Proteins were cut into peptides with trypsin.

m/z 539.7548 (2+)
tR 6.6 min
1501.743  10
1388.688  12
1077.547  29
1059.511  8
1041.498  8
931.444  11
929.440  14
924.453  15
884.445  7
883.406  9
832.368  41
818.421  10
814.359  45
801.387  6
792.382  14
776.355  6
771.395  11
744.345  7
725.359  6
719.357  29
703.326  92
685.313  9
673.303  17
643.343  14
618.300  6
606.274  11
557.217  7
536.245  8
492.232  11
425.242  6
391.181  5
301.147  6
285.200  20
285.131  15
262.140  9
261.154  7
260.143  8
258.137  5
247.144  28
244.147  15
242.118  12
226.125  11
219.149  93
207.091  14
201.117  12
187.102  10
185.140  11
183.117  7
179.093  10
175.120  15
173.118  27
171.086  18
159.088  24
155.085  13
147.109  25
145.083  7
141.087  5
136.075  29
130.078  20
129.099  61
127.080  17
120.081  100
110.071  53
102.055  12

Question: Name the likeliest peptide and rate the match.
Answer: FVEPNTEDK (very high, 99%)

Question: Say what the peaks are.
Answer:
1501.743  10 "?"
1388.688  12 "?"
1077.547  29 "?"
1059.511  8 "?"
1041.498  8 "?"
931.444  11 "y8"
929.440  14 "?"
924.453  15 "?"
884.445  7 "?"
883.406  9 "?"
832.368  41 "y7"
818.421  10 "?"
814.359  45 "y7-H2O"
801.387  6 "?"
792.382  14 "?"
776.355  6 "?"
771.395  11 "?"
744.345  7 "?"
725.359  6 "?"
719.357  29 "?"
703.326  92 "y6"
685.313  9 "y6-H2O"
673.303  17 "?"
643.343  14 "?"
618.300  6 "?"
606.274  11 "y5"
557.217  7 "int(PNTED)"
536.245  8 "?"
492.232  11 "y4"
425.242  6 "?"
391.181  5 "y3"
301.147  6 "?"
285.200  20 "?"
285.131  15 "?"
262.140  9 "y2"
261.154  7 "?"
260.143  8 "?"
258.137  5 "?"
247.144  28 "b2"
244.147  15 "?"
242.118  12 "?"
226.125  11 "?"
219.149  93 "a2"
207.091  14 "?"
201.117  12 "?"
187.102  10 "?"
185.140  11 "?"
183.117  7 "?"
179.093  10 "?"
175.120  15 "?"
173.118  27 "?"
171.086  18 "?"
159.088  24 "?"
155.085  13 "?"
147.109  25 "?"
145.083  7 "?"
141.087  5 "?"
136.075  29 "?"
130.078  20 "?"
129.099  61 "?"
127.080  17 "?"
120.081  100 "Imm-F"
110.071  53 "?"
102.055  12 "Imm-E"

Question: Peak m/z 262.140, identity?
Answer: m/z 262.140 is y2: the last 2 residues (DK), charge 1+.

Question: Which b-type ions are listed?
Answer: b2.